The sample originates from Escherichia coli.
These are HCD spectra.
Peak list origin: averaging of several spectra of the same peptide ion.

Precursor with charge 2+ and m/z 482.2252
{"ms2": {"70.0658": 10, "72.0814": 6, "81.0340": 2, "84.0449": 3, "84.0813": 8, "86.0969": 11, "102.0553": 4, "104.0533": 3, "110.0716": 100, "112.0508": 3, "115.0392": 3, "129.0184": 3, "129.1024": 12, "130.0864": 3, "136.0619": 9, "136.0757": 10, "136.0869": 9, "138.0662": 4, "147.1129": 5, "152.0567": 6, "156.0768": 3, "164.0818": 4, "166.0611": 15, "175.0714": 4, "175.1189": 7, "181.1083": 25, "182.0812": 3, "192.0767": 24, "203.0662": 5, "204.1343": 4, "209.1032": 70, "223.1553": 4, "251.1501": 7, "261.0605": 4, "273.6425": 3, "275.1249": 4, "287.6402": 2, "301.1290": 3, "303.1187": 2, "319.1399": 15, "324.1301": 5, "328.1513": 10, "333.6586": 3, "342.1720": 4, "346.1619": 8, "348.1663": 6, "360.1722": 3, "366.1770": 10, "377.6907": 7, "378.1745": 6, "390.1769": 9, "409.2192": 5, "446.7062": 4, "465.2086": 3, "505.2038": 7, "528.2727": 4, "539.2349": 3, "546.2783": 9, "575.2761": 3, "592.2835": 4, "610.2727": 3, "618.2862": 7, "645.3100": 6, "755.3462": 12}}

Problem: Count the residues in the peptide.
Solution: The peptide is 8 residues long.

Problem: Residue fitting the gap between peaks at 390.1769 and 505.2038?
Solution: Delta = 115.0269; match: aspartate (D) (residue mass 115.0269).

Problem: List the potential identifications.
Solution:
1. AHHLDAHY (firm)

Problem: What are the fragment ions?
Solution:
- y1, 182.0812
- y2, 319.1399
- y3, 390.1769
- y4, 505.2038
- y5, 618.2862
- y6, 755.3462
- y6²⁺, 378.1745
- y7²⁺, 446.7062
- b2, 209.1032
- b3, 346.1619
- b5²⁺, 287.6402
- b6, 645.3100
- y2-H2O, 301.1290
- b3-H2O, 328.1513
- a2, 181.1083
- int(HL-CO), 223.1553
- int(HL), 251.1501
- int(HH), 275.1249
- int(DAH), 324.1301
- int(HLD), 366.1770
- imm(L/I), 86.0969
- imm(H), 110.0716
- imm(Y), 136.0757

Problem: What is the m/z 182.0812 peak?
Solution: Assignment for m/z 182.0812: y1, i.e. the last residue (Y), charge 1+.

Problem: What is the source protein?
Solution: Bifunctional chorismate mutase/prephenate dehydratase (pheA, P0A9J8), residues 65 to 72.